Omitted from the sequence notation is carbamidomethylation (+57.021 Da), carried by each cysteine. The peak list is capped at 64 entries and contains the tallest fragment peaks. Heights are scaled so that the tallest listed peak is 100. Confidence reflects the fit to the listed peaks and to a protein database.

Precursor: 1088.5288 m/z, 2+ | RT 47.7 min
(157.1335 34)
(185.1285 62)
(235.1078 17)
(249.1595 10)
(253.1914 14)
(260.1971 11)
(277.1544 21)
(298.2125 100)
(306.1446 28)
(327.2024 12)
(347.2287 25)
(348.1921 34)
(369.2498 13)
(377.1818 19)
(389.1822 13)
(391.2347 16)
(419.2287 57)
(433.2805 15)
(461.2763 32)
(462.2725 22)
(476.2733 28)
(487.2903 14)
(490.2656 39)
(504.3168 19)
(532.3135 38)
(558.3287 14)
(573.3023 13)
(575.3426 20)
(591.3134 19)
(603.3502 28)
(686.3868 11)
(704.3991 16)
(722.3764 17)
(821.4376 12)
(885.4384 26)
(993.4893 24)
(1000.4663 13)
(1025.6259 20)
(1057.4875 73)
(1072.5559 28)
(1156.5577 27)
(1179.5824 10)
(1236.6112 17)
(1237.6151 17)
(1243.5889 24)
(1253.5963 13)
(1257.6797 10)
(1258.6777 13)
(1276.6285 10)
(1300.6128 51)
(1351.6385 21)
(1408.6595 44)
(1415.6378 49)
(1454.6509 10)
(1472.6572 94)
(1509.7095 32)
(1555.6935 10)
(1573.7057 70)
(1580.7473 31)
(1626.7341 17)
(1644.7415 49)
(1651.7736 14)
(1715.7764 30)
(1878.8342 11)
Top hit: AIIYAATGN(+0.98)GSVGDYM(+15.99)VESLK
Posterior probability: 0.99
Elemental formula: C95H150N22O34S; Calculated monoisotopic mass: 2175.0406 Da; Mass error: +1.1 ppm; Matched intensity: 82%; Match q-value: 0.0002; Source protein: Asparaginase (ansA, Q0KAG0); Protein positions: 286-306; Precursor neutral mass: 2175.043 Da; Residues the ladder does not order: A1-I2, L20-K21
Explained peaks:
| m/z | ion |
|---|---|
| 157.1335 | a2 |
| 185.1285 | b2 |
| 235.1078 | YA internal |
| 249.1595 | IY-CO internal |
| 260.1971 | y2 |
| 277.1544 | IY internal |
| 298.2125 | b3 |
| 306.1446 | YAA internal |
| 347.2287 | y3 |
| 348.1921 | IYA internal |
| 419.2287 | IYAA internal |
| 433.2805 | a4 |
| 461.2763 | b4 |
| 476.2733 | y4 |
| 504.3168 | a5 |
| 532.3135 | b5 |
| 575.3426 | y5 |
| 603.3502 | b6 |
| 686.3868 | b7-H2O |
| 704.3991 | b7 |
| 722.3764 | y6 |
| 821.4376 | y7-CH4SO |
| 885.4384 | y7 |
| 993.4893 | y9-CH4SO |
| 1000.4663 | y8 |
| 1057.4875 | y9 |
| 1156.5577 | y10 |
| 1179.5824 | y11-CH4SO |
| 1236.6112 | y12-CH4SO |
| 1237.6151 | y12-CH4SO isotope |
| 1243.5889 | y11 |
| 1300.6128 | y12 |
| 1351.6385 | y13-CH4SO |
| 1408.6595 | y14-CH4SO |
| 1415.6378 | y13 |
| 1472.6572 | y14 |
| 1509.7095 | y15-CH4SO |
| 1555.6935 | y15-H2O |
| 1573.7057 | y15 |
| 1580.7473 | y16-CH4SO |
| 1626.7341 | y16-H2O |
| 1644.7415 | y16 |
| 1651.7736 | y17-CH4SO |
| 1715.7764 | y17 |
| 1878.8342 | y18 |

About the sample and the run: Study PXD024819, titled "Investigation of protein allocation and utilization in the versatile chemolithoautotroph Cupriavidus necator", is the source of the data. The sample analysed here came from Cupriavidus necator H16. enzyme=trypsin. Instrument: Q Exactive HF, HCD.